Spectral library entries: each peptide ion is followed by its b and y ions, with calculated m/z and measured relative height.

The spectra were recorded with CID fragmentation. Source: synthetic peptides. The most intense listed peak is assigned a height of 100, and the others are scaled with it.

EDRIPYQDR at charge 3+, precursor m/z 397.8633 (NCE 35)
175.119: 6 y1 | 201.093: 3 b3^2 | 209.606: 6 y3^2 | 245.077: 1 b2 | 257.635: 1 b4^2 | 290.146: 17 y2 | 291.138: 3 y4^2 | 306.161: 1 b5^2
339.664: 100 y5^2 | 387.693: 7 b6^2 | 401.178: 1 b3 | 418.204: 77 y3 | 451.722: 1 b7^2 | 474.257: 2 y7^2 | 509.235: 4 b8^2 | 514.262: 3 b4
531.770: 2 y8^2 | 581.268: 17 y4 | 611.315: 1 b5 | 678.321: 12 y5 | 774.378: 1 b6

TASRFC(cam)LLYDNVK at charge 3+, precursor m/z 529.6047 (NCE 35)
147.113: 1 y1 | 173.092: 4 b2 | 208.616: 1 b4^2 | 246.181: 1 y2 | 260.124: 1 b3 | 319.661: 4 y5^2 | 360.224: 2 y3 | 362.166: 5 b6^2
376.203: 8 y6^2 | 416.225: 2 b4 | 418.708: 12 b7^2 | 432.745: 3 y7^2 | 475.250: 38 b8^2 | 475.251: 38 y4 | 556.781: 3 b9^2 | 563.294: 1 b5
586.294: 1 y9^2 | 614.295: 2 b10^2 | 638.314: 53 y5 | 664.345: 3 y10^2 | 707.861: 100 y11^2 | 720.851: 3 b12^2 | 723.324: 3 b6 | 743.380: 3 y12^2
751.398: 19 y6 | 836.408: 11 b7 | 864.483: 5 y7 | 949.492: 2 b8 | 1024.513: 1 y8 | 1171.582: 1 y9

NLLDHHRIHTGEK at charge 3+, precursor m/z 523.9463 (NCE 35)
147.113: 1 y1 | 167.092: 1 y3^2 | 228.134: 7 b2 | 276.155: 1 y2 | 286.145: 1 y5^2 | 297.156: 1 b5^2 | 333.177: 1 y3 | 341.218: 5 b3
365.685: 1 b6^2 | 420.738: 4 y7^2 | 434.225: 3 y4 | 443.736: 2 b7^2 | 456.245: 4 b4 | 489.267: 30 y8^2 | 500.278: 5 b8^2 | 557.797: 14 y9^2
568.807: 2 b9^2 | 571.283: 2 y5 | 593.304: 3 b5 | 615.310: 27 y10^2 | 619.331: 1 b10^2 | 647.842: 2 b11^2 | 671.852: 100 y11^2 | 684.367: 3 y6
712.363: 17 b12^2 | 728.394: 4 y12^2 | 730.363: 1 b6 | 840.469: 1 y7 | 886.464: 1 b7 | 977.528: 1 y8 | 999.548: 1 b8 | 1237.655: 1 b10

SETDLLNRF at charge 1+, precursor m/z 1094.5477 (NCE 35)
318.130: 1 b3 | 322.187: 1 y2 | 433.157: 1 b4 | 436.230: 1 y3 | 546.241: 2 b5 | 549.314: 3 y4 | 659.325: 2 b6 | 662.398: 100 y5
773.368: 1 b7 | 777.425: 4 y6 | 878.473: 38 y7 | 929.469: 18 b8 | 1007.516: 1 y8

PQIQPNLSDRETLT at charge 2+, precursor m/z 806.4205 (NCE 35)
226.119: 2 b2 | 233.150: 1 y2 | 334.197: 1 y3 | 339.203: 11 b3 | 411.204: 1 y7^2 | 463.240: 1 y4 | 467.261: 21 b4 | 564.314: 1 b5
573.293: 2 y10^2 | 575.304: 2 b10^2 | 619.341: 12 y5 | 637.323: 1 y11^2 | 639.826: 6 b11^2 | 678.357: 2 b6 | 690.349: 20 b12^2 | 693.865: 1 y12^2
734.368: 6 y6 | 746.891: 35 b13^2 | 757.894: 3 y13^2 | 791.441: 4 b7 | 821.400: 10 y7 | 878.473: 1 b8 | 934.484: 4 y8 | 993.500: 8 b9
1048.527: 3 y9 | 1145.580: 100 y10 | 1149.601: 1 b10 | 1273.638: 14 y11 | 1278.644: 2 b11 | 1379.691: 1 b12 | 1386.722: 21 y12 | 1492.775: 1 b13
1514.781: 1 y13